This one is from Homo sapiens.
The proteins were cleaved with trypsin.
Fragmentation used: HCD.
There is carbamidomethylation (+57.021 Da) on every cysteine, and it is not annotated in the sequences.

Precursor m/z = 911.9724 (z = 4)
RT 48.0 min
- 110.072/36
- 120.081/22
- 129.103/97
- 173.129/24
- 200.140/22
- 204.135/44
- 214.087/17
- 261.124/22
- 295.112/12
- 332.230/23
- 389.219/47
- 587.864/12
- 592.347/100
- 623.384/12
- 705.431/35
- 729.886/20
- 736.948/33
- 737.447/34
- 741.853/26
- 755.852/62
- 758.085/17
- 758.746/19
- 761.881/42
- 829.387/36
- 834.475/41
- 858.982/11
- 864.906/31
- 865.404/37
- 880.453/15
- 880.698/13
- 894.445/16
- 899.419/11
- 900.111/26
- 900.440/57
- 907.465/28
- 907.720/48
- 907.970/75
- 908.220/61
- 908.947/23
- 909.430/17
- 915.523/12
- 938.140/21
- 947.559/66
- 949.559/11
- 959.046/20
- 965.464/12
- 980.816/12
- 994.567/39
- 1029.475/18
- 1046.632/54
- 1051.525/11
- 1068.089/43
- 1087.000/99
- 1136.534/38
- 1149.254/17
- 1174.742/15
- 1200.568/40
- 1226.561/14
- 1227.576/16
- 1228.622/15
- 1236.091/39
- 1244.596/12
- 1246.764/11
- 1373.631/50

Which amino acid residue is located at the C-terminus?
It is lysine (K).

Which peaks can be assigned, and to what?
mz,ion
204.135,y2+ +GK
332.230,y3+ +K
592.347,y5+ +PY
705.431,y6+ +I
834.475,y7+ +E
947.559,y8+ +L
1046.632,y9+ +V
587.864,y10++ +K
623.384,y11++ +A
736.948,y13++ +VQ
858.982,y15++ +ED
915.523,y16++ +L
959.046,y17++ +S
994.567,y18++ +A
1068.089,y19++ +F
758.085,y20+++ +H
1226.561,b10+
1373.631,b11+ +F
755.852,b12++ +H
829.387,b13++ +F
864.906,b14++ +A
1087.000,b18++
1136.534,b19++ +V
1200.568,b20++ +Q
1236.091,b21++ +A
900.111,b23+++ +KV
980.816,b25+++ +LE
129.103,y1-H2O+
899.419,b15-H2O++
1227.576,b21-NH3++
173.129,a2+
907.465,p-H2O++++
907.720,p-NH3++++
200.140,int AK
261.124,int PY
389.219,int PYK
110.072,immonium H
120.081,immonium F
737.447,y13++ isotope
865.404,b14++ isotope
900.440,b23+++ isotope
907.970,p-NH3++++ isotope
908.220,p-NH3++++ 2nd isotope

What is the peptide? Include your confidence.
1. SIQMMRQYTSFHFASLEDVQAKVLEIPYKGK	secure, 99%

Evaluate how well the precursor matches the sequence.
With a calculated m/z of 911.9706, the error comes to +2.0 ppm.

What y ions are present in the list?
y2, y3, y5, y6, y7, y8, y9, y10, y11, y13, y15, y16, y17, y18, y19 and y20.

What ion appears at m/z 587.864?
m/z 587.864 is labelled y10++, which refers to the last 10 residues (KVLEIPYKGK), charge 2+.

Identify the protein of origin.
Serpin B3 (SERPINB3, P29508), residues 209 to 239.